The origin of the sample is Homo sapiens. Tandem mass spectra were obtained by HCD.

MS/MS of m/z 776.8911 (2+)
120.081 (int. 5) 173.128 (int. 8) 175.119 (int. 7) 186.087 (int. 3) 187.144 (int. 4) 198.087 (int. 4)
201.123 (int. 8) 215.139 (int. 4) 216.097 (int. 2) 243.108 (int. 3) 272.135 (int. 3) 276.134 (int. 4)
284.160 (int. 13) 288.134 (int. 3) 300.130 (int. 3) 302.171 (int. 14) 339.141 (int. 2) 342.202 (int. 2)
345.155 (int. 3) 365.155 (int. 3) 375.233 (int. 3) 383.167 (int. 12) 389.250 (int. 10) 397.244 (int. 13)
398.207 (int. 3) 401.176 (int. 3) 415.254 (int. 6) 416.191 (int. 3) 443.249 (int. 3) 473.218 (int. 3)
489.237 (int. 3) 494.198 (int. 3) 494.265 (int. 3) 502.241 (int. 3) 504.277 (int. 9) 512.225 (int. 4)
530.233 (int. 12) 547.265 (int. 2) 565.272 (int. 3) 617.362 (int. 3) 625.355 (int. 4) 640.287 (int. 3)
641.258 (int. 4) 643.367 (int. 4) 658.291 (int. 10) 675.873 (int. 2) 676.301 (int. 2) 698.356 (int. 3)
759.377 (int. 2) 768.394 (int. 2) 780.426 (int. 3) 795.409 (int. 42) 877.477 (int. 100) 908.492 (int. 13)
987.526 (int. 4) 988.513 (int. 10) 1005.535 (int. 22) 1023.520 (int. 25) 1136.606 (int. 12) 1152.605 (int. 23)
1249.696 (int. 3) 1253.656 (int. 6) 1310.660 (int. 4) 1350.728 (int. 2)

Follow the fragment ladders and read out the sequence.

The precursor's neutral mass is 1551.768 Da, given m/z 776.8911 and charge 2+.

The y series goes from the C-terminus, and its starting value is water plus a proton (19.018):
y1 175.119: +156.101 = R
y3 389.250: +214.131 = a gap that could be L/I + T
y4 504.277: +115.027 = D
y5 617.362: +113.085 = L/I
y6 780.426: +163.064 = Y
y7 877.477: +97.051 = P
y8 1005.535: +128.058 = Q
y9 1152.605: +147.070 = F
y10 1253.656: +101.051 = T
y11 1310.660: +57.004 = G
Going from the last y ion to the whole peptide (MH+): 242.11 = a gap that could be E + L/I, or N + Q

Stepping through the b ions from the N-terminus, beginning from a proton (1.007):
b? 186.087: +185.080 = a gap that could be A + N, or G + Q
b? 243.108: +57.021 = G
b? 300.130: +57.022 = G
b? 401.176: +101.046 = T
b? 676.301: +275.125 = a gap that could be F + Q, or K + M(+15.99)

The steps fix <gap 185.080>GGTFQPYLD<gap 214.131>R, where a mass stands for residues that they leave open. Mass does not tell L from I, so L stands for either.

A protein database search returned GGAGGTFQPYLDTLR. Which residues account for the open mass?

GGA accounts for the 185.080 gap (calc. 185.080).
TL accounts for the 214.131 gap (calc. 214.132).
Its calculated mass is 1551.768 Da, and the precursor gives 1551.768.

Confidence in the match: confident, 99%
Annotation: immonium F 120.081; y1 175.119; b3 186.087; int. TL-CO 187.144; int. GGT-H2O 198.087; int. TL 215.139; int. GGT 216.097; b4 243.108; a5 272.135; int. FQ 276.134; b5 300.130; b6-H2O 383.167; y3 389.250; b6 401.176; int. LDTL 443.249; int. PYLD 489.237; y8-H2O++ 494.265; y4 504.277; b7-H2O 530.233; y5 617.362; b8-H2O 658.291; b8 676.301; y6 780.426; y7 877.477; y8-H2O 987.526; y8-NH3 988.513; y8 1005.535; y9 1152.605; y10 1253.656; y11 1310.660
Apparently also in the isolation window: SLTLIDLPGHESLR (2+), giving b2 201.123; b3 302.171; y3 375.233; b4 415.254; b6 643.367; y6 698.356; y7 795.409; y8 908.492; y9 1023.520; y10 1136.606; y11 1249.696; y12 1350.728